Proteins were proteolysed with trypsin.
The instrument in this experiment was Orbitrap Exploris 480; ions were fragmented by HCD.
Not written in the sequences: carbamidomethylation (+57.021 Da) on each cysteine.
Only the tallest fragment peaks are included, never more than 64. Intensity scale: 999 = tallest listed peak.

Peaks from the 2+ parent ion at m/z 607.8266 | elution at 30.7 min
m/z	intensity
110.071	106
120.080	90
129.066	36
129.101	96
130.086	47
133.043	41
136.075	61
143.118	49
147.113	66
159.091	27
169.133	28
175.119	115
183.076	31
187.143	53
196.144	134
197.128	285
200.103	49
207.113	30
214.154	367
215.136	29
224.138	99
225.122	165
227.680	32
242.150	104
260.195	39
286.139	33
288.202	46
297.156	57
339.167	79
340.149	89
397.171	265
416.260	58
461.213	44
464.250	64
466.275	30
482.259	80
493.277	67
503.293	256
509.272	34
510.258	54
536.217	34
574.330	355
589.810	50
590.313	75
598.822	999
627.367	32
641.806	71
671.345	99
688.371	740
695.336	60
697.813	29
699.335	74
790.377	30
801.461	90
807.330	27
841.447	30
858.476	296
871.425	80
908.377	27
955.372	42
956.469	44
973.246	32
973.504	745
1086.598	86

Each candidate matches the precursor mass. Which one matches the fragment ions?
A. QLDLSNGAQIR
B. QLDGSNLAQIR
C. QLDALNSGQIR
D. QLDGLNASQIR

The peptide is QLDGLNASQIR (D). Compare the matched b and y ions: 8 for A, 8 for B, 7 for C and 11 for D.

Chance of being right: 99%
Marked peaks:
m/z 175.12: y(1)
m/z 288.20: y(2)
m/z 416.26: y(3)
m/z 503.29: y(4)
m/z 574.33: y(5)
m/z 688.37: y(6)
m/z 801.46: y(7)
m/z 858.48: y(8)
m/z 973.50: y(9)
m/z 1086.60: y(10)
m/z 242.15: b(2)
m/z 671.35: y(6)-NH3
m/z 841.45: y(8)-NH3
m/z 956.47: y(9)-NH3
m/z 224.14: b(2)-H2O
m/z 225.12: b(2)-NH3
m/z 339.17: b(3)-H2O
m/z 340.15: b(3)-NH3
m/z 397.17: b(4)-NH3
m/z 509.27: b(5)-H2O
m/z 510.26: b(5)-NH3
m/z 695.34: b(7)-NH3
m/z 214.15: a(2)
m/z 598.82: precursor-H2O^2+
m/z 286.14: internal-LDG